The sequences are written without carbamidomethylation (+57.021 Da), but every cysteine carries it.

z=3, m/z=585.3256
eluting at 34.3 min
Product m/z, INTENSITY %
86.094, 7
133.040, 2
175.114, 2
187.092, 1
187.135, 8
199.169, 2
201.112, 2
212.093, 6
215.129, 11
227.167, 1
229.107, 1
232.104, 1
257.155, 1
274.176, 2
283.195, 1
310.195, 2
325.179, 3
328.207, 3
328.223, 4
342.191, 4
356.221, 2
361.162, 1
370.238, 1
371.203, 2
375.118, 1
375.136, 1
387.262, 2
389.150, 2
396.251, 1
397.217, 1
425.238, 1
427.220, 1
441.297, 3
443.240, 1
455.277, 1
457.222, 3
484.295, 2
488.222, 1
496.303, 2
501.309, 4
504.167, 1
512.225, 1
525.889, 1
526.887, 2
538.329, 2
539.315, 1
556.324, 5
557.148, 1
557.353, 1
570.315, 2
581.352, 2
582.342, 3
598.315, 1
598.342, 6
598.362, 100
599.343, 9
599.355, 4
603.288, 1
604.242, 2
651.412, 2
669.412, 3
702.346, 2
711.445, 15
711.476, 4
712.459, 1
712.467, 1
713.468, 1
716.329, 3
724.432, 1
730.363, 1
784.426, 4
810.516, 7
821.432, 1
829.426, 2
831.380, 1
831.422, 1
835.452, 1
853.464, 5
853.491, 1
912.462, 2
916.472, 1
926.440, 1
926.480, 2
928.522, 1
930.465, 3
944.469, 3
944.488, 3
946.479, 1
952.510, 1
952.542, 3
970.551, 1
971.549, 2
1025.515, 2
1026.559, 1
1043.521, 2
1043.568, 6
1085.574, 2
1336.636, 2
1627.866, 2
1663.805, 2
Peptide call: TLLLDIDCVIPNIVR (99%)
Mods: only the fixed ones; Molecular formula: C78H136N20O23S; Precursor error: -14.7 ppm; Share of listed intensity explained: 51%; Bonds covered: 10 of 14; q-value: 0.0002; Measured neutral mass: 1752.955 Da
Fragment ions: 387.262 [y(3)] | 501.309 [y(4)] | 598.362 [y(5)] | 711.445 [y(6)] | 356.221 [y(6) 2+] | 810.516 [y(7)] | 970.551 [y(8)] | 1085.574 [y(9)] | 328.223 [b(3)] | 441.297 [b(4)] | 556.324 [b(5)] | 669.412 [b(6)] | 784.426 [b(7)] | 944.469 [b(8)] | 1043.521 [b(9)] | 257.155 [y(2)-NH3] | 370.238 [y(3)-NH3] | 538.329 [b(5)-H2O] | 651.412 [b(6)-H2O] | 926.440 [b(8)-H2O] | 1025.515 [b(9)-H2O] | 916.472 [a(8)] | 86.094 [imm. L/I] | 133.040 [imm. C(cam)]

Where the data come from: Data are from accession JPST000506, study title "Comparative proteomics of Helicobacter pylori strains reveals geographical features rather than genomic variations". The digestion used trypsin.